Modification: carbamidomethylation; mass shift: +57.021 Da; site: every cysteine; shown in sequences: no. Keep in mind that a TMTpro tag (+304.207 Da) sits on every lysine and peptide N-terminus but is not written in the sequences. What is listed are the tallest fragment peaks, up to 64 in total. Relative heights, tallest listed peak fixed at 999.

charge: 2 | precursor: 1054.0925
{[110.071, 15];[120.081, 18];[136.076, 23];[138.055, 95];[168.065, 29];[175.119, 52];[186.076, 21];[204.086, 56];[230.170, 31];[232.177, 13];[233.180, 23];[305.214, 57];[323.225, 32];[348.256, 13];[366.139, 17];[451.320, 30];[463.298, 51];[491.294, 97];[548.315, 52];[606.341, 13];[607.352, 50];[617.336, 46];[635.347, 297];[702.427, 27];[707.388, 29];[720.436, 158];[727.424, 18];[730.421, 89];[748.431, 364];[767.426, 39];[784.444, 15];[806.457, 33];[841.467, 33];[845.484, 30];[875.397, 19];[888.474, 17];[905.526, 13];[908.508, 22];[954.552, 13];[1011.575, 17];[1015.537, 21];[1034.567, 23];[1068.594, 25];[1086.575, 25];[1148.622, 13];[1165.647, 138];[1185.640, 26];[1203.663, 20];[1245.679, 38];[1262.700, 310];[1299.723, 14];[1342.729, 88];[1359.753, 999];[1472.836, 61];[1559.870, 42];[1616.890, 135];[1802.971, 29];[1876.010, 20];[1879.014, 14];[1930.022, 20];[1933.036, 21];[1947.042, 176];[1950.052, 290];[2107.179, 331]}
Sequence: WGSLPPPGGLGGPWVAVR - 99%
Precursor error: +0.3 ppm
Share of listed intensity explained: 74%
Taxon: Rattus norvegicus
Observed mass: 2106.170 Da
Annotated peaks:
{[110.071, 15] [?];[120.081, 18] [?];[136.076, 23] [?];[138.055, 95] [?];[168.065, 29] [?];[175.119, 52] [y(1)];[186.076, 21] [?];[204.086, 56] [?];[230.170, 31] [?];[232.177, 13] [?];[233.180, 23] [?];[305.214, 57] [intact tag];[323.225, 32] [?];[348.256, 13] [?];[366.139, 17] [?];[451.320, 30] [?];[463.298, 51] [a(1)];[491.294, 97] [b(1)];[548.315, 52] [b(2)];[606.341, 13] [?];[607.352, 50] [a(3)];[617.336, 46] [b(3)-H2O];[635.347, 297] [b(3)];[702.427, 27] [?];[707.388, 29] [?];[720.436, 158] [a(4)];[727.424, 18] [y(6)];[730.421, 89] [b(4)-H2O];[748.431, 364] [b(4)];[767.426, 39] [y(7)-NH3];[784.444, 15] [y(7)];[806.457, 33] [?];[841.467, 33] [y(8)];[845.484, 30] [b(5)];[875.397, 19] [?];[888.474, 17] [?];[905.526, 13] [?];[908.508, 22] [?];[954.552, 13] [y(9)];[1011.575, 17] [y(10)];[1015.537, 21] [?];[1034.567, 23] [?];[1068.594, 25] [y(11)];[1086.575, 25] [?];[1148.622, 13] [y(12)-NH3];[1165.647, 138] [y(12)];[1185.640, 26] [?];[1203.663, 20] [?];[1245.679, 38] [y(13)-NH3];[1262.700, 310] [y(13)];[1299.723, 14] [?];[1342.729, 88] [y(14)-NH3];[1359.753, 999] [y(14)];[1472.836, 61] [y(15)];[1559.870, 42] [y(16)];[1616.890, 135] [y(17)];[1802.971, 29] [?];[1876.010, 20] [?];[1879.014, 14] [?];[1930.022, 20] [?];[1933.036, 21] [?];[1947.042, 176] [?];[1950.052, 290] [?];[2107.179, 331] [precursor]}

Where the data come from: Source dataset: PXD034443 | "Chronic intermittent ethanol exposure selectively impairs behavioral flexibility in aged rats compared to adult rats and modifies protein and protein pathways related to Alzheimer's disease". The sample material stems from Rattus norvegicus. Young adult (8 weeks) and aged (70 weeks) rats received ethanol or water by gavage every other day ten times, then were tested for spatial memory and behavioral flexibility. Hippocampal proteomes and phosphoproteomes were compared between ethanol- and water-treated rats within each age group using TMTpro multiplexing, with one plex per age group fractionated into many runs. Recorded for this sample: material: hippocampus; time: aged (70 weeks old at start); tmt mix: ethanol gavage and water gavage rats; fraction: 21. Proteins were proteolysed with trypsin. Note that the instrument was Q Exactive HF.